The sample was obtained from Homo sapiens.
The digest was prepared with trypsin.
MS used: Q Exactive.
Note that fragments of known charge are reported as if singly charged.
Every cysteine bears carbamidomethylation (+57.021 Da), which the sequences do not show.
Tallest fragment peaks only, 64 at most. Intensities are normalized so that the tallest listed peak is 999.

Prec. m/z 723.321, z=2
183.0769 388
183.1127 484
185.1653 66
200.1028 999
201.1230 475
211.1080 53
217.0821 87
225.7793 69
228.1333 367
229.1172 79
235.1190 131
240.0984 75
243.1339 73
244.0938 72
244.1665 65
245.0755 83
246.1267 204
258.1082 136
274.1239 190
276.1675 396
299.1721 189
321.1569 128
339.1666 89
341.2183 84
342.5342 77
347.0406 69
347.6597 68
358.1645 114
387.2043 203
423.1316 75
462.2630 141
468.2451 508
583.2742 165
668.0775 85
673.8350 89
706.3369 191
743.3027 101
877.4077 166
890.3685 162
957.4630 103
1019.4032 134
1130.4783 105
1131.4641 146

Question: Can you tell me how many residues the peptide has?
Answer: It contains 12 residues.

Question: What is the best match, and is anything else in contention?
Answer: AQVQEFCDYGTK
Estimated probability: 0.99
Runners-up: none in contention

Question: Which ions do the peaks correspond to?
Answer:
b(2)	200.10
y(4)	468.25
b(2)-NH3	183.08
b(3)	299.17
y(5)	583.27
y(7)	890.37
y(8)	1019.40
y(6)	743.30
int FCD	423.13

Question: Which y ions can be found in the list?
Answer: y4, y5, y6, y7 and y8.

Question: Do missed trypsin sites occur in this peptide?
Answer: None were missed.